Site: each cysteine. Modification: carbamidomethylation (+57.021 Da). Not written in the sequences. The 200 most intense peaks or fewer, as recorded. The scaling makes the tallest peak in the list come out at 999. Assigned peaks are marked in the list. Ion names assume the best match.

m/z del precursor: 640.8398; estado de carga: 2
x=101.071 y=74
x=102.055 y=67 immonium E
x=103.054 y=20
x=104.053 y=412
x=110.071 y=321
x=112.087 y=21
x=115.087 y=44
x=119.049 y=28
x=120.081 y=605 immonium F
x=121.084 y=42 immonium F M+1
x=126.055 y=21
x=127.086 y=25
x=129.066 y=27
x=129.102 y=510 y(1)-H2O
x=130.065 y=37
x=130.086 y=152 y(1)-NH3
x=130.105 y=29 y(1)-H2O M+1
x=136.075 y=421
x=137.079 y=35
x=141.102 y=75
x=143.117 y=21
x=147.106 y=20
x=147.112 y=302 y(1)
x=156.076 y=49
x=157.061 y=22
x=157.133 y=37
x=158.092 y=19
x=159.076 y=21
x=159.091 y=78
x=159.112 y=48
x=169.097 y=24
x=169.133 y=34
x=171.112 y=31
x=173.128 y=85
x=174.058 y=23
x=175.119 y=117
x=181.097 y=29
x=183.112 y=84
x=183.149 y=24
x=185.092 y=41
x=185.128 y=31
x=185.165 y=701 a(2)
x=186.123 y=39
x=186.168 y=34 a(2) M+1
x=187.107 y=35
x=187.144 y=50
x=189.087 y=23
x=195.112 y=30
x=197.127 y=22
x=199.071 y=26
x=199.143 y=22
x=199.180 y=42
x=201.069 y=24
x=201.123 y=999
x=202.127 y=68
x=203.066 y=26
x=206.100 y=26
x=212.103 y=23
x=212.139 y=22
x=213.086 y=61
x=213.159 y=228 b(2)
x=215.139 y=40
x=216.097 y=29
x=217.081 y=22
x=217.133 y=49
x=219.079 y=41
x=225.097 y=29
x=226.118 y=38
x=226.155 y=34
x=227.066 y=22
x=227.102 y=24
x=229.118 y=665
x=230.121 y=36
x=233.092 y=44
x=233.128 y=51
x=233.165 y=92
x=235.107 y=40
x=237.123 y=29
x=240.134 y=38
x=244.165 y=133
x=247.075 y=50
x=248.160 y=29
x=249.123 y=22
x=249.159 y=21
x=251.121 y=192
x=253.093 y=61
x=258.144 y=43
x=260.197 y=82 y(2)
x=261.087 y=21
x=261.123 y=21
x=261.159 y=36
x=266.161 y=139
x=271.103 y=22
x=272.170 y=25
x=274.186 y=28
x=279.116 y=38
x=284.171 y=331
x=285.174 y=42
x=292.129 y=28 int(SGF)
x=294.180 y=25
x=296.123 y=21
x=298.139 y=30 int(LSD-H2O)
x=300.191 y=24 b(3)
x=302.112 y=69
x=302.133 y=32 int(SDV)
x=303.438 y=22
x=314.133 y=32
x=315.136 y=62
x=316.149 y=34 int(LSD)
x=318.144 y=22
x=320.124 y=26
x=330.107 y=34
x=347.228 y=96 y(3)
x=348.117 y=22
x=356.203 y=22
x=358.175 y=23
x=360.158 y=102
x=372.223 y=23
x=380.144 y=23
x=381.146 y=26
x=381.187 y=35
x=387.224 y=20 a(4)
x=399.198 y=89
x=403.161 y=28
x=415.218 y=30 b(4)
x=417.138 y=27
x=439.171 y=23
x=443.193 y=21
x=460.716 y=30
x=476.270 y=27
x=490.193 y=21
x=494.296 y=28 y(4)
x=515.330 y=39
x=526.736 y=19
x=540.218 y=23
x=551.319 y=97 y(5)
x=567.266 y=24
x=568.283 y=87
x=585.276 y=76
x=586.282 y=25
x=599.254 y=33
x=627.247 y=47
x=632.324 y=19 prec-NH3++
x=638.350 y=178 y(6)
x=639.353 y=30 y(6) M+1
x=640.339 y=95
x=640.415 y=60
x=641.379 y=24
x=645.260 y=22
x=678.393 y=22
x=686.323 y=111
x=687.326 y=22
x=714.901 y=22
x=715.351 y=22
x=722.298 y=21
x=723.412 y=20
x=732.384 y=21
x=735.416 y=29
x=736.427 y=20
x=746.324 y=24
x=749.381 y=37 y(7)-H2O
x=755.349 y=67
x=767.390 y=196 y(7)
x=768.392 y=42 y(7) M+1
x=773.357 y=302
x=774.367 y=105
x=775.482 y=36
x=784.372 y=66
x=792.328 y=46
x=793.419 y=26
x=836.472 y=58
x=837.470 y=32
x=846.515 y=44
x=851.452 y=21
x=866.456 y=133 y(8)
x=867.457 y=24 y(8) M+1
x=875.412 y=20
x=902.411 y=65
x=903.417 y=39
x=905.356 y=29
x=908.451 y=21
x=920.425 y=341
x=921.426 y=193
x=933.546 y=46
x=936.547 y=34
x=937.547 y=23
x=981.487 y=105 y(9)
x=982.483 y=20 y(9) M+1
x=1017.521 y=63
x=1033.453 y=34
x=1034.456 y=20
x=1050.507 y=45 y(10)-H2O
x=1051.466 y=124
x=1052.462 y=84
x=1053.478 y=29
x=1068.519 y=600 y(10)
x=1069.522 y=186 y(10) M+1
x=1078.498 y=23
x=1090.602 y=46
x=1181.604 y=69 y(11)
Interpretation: VLSDVESGFSLK
Certainty: 0.99
Molecular formula: C57H93N13O20 | Intensity explained: 32% | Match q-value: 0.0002 | Order not fixed by the main ion series: none
Looks chimeric with: DLMFSTWDHK/2 at m/z 640.29, with b(2) at 229.118, y(2) at 284.171, b(3) at 360.158, y(3) at 399.198, y(4) at 585.276, y(5) at 686.323, y(6) at 773.357, y(7) at 920.425, y(8) at 1051.466

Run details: Proteolysis: trypsin. MS used: Q Exactive HF-X.